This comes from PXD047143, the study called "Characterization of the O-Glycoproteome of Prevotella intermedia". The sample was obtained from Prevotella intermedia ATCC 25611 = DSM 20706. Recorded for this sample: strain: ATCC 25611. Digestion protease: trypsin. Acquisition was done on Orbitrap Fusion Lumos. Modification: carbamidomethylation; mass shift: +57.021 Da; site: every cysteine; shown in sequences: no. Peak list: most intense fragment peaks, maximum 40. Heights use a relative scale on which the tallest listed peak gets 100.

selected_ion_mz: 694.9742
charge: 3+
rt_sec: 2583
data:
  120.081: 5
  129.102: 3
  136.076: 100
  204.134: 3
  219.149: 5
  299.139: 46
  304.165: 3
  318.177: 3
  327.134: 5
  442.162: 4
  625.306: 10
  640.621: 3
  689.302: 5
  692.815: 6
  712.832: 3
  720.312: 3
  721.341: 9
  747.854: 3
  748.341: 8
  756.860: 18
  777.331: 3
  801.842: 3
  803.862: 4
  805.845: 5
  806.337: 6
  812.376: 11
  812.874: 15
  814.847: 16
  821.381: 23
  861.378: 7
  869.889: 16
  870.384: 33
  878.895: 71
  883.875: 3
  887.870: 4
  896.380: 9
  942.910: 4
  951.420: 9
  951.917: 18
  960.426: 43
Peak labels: no assignments
Candidate: no peptide assigned